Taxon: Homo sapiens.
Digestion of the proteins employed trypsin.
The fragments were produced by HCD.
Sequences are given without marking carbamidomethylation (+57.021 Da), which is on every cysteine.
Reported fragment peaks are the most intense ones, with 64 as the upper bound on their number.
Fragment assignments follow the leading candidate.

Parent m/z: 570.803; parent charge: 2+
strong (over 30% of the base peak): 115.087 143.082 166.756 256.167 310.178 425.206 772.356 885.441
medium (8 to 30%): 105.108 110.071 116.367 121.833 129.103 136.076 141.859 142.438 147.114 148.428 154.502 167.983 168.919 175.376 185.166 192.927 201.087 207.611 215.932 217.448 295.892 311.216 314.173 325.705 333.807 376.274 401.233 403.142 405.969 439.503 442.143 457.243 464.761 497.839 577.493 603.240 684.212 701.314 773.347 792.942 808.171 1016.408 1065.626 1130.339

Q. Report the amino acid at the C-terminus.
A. K = lysine.

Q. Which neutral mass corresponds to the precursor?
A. The calculation (m/z − 1.00728) × 2 returns 1139.591 Da.

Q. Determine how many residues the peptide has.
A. 9 residues in total.

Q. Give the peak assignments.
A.
- y(1)+ +K, 147.114
- y(2)+ +Y, 310.178
- y(3)+ +D, 425.206
- y(5)+ +EF, 701.314
- y(6)+ +A, 772.356
- y(7)+ +L, 885.441
- b(1)+ +(+43.01)-V, 143.082
- b(2)+ +I, 256.167
- y(1)-H2O+, 129.103
- a(1)+, 115.087
- internal AE, 201.087
- internal LAE, 314.173
- Imm-Y, 136.076

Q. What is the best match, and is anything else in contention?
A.
1. (+43.01)-VILAEFDYK | high, 99%

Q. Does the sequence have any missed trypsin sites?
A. No.